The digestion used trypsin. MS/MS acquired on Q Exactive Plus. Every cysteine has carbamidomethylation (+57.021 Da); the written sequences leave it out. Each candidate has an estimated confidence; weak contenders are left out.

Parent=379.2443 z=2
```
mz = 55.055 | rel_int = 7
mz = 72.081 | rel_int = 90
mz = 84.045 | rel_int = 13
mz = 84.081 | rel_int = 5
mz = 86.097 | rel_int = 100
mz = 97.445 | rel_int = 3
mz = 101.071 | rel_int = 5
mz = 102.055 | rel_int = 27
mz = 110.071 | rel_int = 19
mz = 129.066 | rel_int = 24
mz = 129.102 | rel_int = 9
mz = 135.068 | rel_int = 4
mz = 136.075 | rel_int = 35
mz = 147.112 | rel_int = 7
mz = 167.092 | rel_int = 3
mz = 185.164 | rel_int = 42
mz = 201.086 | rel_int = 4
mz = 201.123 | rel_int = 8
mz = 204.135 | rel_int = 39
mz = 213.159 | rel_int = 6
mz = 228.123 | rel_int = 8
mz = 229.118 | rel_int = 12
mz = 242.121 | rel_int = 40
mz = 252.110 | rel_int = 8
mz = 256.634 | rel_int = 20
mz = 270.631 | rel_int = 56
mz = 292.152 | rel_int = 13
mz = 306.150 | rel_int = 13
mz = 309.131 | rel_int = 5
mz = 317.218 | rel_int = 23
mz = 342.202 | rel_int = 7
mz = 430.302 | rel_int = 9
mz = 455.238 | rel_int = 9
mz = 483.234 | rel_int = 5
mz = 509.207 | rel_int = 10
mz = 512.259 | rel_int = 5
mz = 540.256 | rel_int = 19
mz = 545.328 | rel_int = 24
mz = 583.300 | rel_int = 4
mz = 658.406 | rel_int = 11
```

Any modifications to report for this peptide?
No, none.

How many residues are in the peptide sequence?
Residues: 7.

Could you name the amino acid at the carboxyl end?
It is lysine (K).

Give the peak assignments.
y1 +K 147.11; y2 +G 204.14; y3 +L 317.22; y4 +I 430.30; y5 +D 545.33; y6 +L 658.41; b2 +VL 213.16; y1-18 129.10; a2 185.16; LD-28 internal 201.12; LD internal 229.12; LDI internal 342.20; Imm-V 72.08; Imm-K-17 84.08; Imm-L/I 86.10

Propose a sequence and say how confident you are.
VLDILGK
Probability correct: 0.98
Alternative assignments: none in contention